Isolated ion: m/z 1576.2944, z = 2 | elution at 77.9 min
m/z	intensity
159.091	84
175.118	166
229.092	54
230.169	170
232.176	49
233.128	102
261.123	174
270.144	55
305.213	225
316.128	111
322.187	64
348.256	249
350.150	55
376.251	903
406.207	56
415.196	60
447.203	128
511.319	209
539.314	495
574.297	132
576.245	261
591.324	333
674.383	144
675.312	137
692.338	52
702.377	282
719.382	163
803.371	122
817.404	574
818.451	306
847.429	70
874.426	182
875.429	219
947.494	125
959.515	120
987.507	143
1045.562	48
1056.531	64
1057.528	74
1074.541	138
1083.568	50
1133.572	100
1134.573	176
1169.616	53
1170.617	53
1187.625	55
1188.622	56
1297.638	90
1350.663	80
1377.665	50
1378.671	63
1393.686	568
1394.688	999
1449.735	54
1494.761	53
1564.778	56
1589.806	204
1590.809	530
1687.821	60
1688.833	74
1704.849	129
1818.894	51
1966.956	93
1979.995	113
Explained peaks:
mz,ion
159.091,Imm-W
175.118,y1
229.092,internal NN
233.128,internal PY-CO
261.123,internal PY
270.144,internal PAT
305.213,whole tag
316.128,internal WE
322.187,y2
348.256,a1
350.150,internal YW
376.251,b1
406.207,y3-NH3
415.196,internal WEV
447.203,internal PYW
511.319,a2
539.314,b2
574.297,y5-NH3
576.245,internal PYWE
591.324,y5
674.383,a3
675.312,internal PYWEV
702.377,b3
719.382,y6
803.371,internal PYWEVQ
817.404,b4
818.451,y7
874.426,b5
947.494,y8
959.515,a6
987.507,b6
1056.531,b7-H2O
1057.528,b7-H2O isotope
1074.541,b7
1133.572,y9
1169.616,b8-H2O
1170.617,b8-H2O isotope
1187.625,b8
1188.622,b8 isotope
1393.686,y11
1589.806,y13
Assignment: [TMTpro]-AYYN[Deamidated]GISLFNNPVPYWEVQPATFR
Match probability: 99%
Mods: a TMTpro tag on the N-terminus and deamidation on N4
Error: -1.1 ppm
Explained intensity: 69%
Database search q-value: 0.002
From protein: Biglycan (BGN, P21810)
Position in protein: 330-353
Observed mass: 3150.574 Da

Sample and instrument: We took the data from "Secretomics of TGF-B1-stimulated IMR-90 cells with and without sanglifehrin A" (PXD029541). Derived from Homo sapiens. Conditions of this sample: strain: IMR-90; material: lung fibroblast culture supernatant (secretome); method: TMT multiplexed, Orbitrap Fusion Lumos; extract: tryptic peptides. Proteolytic enzyme: trypsin.